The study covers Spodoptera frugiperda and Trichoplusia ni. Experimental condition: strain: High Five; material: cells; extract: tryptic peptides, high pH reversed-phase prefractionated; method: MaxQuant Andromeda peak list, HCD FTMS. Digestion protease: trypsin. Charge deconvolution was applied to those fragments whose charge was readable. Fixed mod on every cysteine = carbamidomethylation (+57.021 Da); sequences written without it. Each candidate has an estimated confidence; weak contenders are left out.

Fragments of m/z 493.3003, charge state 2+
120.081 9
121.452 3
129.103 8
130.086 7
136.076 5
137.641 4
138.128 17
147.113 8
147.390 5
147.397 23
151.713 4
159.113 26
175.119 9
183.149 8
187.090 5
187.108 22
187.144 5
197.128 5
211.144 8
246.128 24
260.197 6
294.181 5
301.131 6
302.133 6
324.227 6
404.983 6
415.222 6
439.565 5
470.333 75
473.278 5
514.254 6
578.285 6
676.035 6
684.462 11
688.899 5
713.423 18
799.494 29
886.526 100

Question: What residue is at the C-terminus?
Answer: K (lysine).

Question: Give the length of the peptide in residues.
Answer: 9 residues.

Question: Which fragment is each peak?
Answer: [(147.11, "y1"), (260.20, "y2"), (470.33, "y4"), (684.46, "y6"), (799.49, "y7"), (886.53, "y8"), (187.11, "b2"), (302.13, "b3"), (129.10, "y1-H2O"), (130.09, "y1-NH3"), (159.11, "a2"), (183.15, "internal-LP-CO"), (211.14, "internal-LP"), (324.23, "internal-LPI")]

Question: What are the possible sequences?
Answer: VSDTLPILK
Confidence in the match: confident, 99%

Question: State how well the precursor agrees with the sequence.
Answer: By calculation the m/z is 493.3001, which means an error of +0.5 ppm.

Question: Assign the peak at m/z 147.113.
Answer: The peak at m/z 147.113 is y1: the last residue (K), charge 1+.

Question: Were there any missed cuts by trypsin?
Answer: Missed sites: 0.

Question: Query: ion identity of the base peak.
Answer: That peak, m/z 886.526, is y8: the last 8 residues (SDTLPILK), charge 1+.